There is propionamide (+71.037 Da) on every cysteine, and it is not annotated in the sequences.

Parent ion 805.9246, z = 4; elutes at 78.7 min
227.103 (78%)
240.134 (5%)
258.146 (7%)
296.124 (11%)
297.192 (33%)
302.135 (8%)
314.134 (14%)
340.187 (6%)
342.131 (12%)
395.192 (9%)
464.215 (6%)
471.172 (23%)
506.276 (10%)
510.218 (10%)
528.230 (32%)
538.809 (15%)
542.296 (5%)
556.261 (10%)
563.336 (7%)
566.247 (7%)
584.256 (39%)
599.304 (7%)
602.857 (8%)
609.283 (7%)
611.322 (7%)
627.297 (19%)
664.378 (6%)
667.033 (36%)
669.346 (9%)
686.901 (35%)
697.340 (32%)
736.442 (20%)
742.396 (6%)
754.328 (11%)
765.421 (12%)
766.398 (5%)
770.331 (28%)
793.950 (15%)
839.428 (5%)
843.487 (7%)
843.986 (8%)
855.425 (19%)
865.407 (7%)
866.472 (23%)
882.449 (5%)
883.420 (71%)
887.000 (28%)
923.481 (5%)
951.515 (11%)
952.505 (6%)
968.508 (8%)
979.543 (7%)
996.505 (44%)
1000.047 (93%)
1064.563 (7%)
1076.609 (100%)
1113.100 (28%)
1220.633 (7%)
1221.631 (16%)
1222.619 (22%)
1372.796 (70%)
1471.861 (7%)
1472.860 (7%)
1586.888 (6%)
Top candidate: IPEDEIWLPEPESVDVPAKPITTTFLQR 0.99
Precursor error: -0.3 ppm; Intensity explained: 87%; Cleavages seen: 19 of 27; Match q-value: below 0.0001; From protein: Amine oxidase [flavin-containing] B (MAOB, P56560); Location: 457-484; Measured neutral mass: 3219.669 Da; Residues whose order the peaks leave open: I1-E3, D4-E5, P17-A18, P20-I21, F25-R28
Interpreted peaks: 1076.609 = y9, 1000.047 = y18 2+, 227.103 = internal PE, 883.420 = b7, 1372.796 = y12, 996.505 = b8, 584.256 = b5, 667.033 = y18 3+, 686.901 = y12 2+, 297.192 = internal PAK, 697.340 = b6, 528.230 = internal PESVD, 1113.100 = y20 2+, 887.000 = y16 2+, 770.331 = internal PEDEIW, 471.172 = internal PEDE, 866.472 = y7, 736.442 = y13 2+, 855.425 = a7, 627.297 = internal PESVDV, 793.950 = y14 2+, 538.809 = y9 2+, 314.134 = internal PES, 342.131 = internal PED, 765.421 = y6, 951.515 = y17 2+, 296.124 = internal PES-H2O, 556.261 = a5, 669.346 = a6, 302.135 = internal SVD, 968.508 = a8, 843.986 = y15 2+ 13C, 602.857 = y10 2+, 865.407 = b7-H2O, 566.247 = b5-H2O, 1472.860 = y13 13C, 1064.563 = y19 2+, 1471.861 = y13, 563.336 = y4, 843.487 = y15 2+, 340.187 = b3, 664.378 = y5, 742.396 = y20 3+, 1586.888 = y14, 542.296 = internal EIWL

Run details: Sampled organism(s): Bos taurus. Sample conditions: strain: German Holstein; material: kidney cortex and medulla; medium: total mixed ration, 15% crude protein. The peptides come from proteins digested with trypsin. Measured on Q Exactive HF.